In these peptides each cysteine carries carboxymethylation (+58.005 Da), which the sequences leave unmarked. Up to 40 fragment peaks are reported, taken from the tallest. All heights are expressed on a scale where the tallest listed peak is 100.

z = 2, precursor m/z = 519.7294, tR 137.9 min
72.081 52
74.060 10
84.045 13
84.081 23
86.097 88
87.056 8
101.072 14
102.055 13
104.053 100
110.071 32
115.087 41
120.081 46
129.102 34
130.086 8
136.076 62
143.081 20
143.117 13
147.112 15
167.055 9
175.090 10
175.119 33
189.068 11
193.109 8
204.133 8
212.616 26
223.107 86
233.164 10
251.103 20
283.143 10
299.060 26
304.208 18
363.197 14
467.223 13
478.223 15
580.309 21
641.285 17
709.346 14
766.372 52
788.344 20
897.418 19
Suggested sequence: SYFYDSTR
Reliability: good, 90%
Other possibilities: none
Mods: none | Molecular formula: C47H63N11O16 | Calculated mass: 1037.4454 Da | Bond coverage: 5 of 7 | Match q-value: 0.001 | Neutral mass: 1037.444 Da | Cleavage: one end was not made by the enzyme | Residues the ladder does not order: S1-Y2, S6-T7
Fragment ions: 74.06 immonium T, 120.08 immonium F, 136.08 immonium Y, 175.12 y_1, 223.11 a_2, 251.10 b_2, 363.20 y_3, 478.22 y_4, 641.29 y_5, 788.34 y_6

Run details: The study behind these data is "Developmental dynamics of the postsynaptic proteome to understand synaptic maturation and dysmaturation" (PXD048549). The study covers Callithrix jacchus and Mus musculus. Postsynaptic density purified by differential and sucrose gradient centrifugation; reduction, carboxymethylation, desalting, trypsin digestion; nano-LC C18 250 min gradient on Q Exactive HF-X, positive mode, top-10 data-dependent acquisition, label-free quantification. The sample: health: normal; time: adult; extract: postsynaptic density fraction. The sample was digested using trypsin. Which instrument and fragmentation? Q Exactive HF-X and HCD.